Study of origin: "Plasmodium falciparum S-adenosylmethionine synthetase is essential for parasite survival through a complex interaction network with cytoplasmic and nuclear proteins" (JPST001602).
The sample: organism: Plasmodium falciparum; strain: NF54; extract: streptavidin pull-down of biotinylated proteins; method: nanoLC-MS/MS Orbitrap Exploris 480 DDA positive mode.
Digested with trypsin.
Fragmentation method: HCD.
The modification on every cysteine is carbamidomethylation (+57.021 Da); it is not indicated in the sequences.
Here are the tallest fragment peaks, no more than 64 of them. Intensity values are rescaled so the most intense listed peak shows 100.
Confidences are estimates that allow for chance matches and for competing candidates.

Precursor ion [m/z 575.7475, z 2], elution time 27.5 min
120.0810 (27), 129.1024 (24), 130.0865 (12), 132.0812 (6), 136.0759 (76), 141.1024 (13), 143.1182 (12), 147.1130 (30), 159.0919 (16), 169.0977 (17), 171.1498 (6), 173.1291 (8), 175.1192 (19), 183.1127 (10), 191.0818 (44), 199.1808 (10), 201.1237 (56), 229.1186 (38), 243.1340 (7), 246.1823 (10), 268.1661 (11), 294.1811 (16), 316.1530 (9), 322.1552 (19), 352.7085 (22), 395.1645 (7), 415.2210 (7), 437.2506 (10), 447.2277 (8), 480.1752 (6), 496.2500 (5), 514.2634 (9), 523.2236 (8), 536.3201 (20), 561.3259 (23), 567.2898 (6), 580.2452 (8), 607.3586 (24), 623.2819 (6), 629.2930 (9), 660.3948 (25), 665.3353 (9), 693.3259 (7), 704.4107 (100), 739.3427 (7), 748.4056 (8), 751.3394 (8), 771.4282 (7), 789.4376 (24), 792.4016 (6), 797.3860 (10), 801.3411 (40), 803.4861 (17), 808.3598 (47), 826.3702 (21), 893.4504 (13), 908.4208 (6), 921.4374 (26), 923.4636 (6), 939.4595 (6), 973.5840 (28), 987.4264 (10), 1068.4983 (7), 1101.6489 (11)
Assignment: YWGDDGYFK
Confidence: high
Also possible: none in contention
Chemical formula: C56H67N11O16 | Monoisotopic mass: 1149.4767 Da | Mass error: +3.2 ppm | Intensity explained: 26% | Precursor neutral mass: 1149.480 Da | Order taken from the database: G3-D4, G6-Y7
Marked peaks: 120.0810 = F immonium | 129.1024 = y1-H2O | 130.0865 = y1-NH3 | 136.0759 = Y immonium | 147.1130 = y1 | 159.0919 = W immonium | 294.1811 = y2 | 322.1552 = a2 | 514.2634 = y4 | 629.2930 = y5 | 801.3411 = y7 | 987.4264 = y8
Probably mixed in: VEAADHQGIVPAVYVR (3+), giving 175.1192 = y1 | 229.1186 = b2 | 437.2506 = y3 | 536.3201 = y4 | 607.3586 = y5 | 623.2819 = b6 | 704.4107 = y6 | 751.3394 = b7 | 808.3598 = b8 | 921.4374 = b9 | 973.5840 = y9 | 1101.6489 = y10